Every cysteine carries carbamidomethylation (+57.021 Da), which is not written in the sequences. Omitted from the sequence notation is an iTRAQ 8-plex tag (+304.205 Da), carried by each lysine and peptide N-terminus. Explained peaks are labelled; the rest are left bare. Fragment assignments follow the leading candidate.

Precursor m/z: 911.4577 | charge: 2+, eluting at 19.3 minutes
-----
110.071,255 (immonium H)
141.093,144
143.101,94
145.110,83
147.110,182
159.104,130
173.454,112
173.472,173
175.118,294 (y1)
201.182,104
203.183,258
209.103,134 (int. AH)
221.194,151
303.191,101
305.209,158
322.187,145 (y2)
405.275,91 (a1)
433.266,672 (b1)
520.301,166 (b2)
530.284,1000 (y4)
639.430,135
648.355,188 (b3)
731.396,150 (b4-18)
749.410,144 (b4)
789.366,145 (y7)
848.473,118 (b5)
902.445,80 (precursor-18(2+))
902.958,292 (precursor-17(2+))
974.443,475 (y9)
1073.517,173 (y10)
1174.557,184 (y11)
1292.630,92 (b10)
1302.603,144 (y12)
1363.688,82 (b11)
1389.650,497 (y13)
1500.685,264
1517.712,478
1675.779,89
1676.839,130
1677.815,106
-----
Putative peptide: QSQTVGQGSDAHFR, high
PTMs: only the fixed ones; Molecular formula: C69[13C]7H120N25[15N]O26; Error: -3.5 ppm; Explained intensity: 66%; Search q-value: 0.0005; Precursor neutral mass: 1820.901 Da; Order taken from the database: G6-Q7, G8-D10

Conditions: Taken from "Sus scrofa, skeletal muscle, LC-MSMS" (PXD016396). The sample was prepared from Sus scrofa domesticus. Recorded for this sample: run type: fraction series; strain: Duroc x Landrace x Large White crossbred; material: longissimus dorsi skeletal muscle; multiplexed diets: control (1.31% lysine), lysine deficiency (0.83% lysine), lysine rescue, pooled reference; fraction: 10. The enzyme used for digestion was trypsin. The spectra come from Orbitrap Fusion, and fragmentation was by HCD.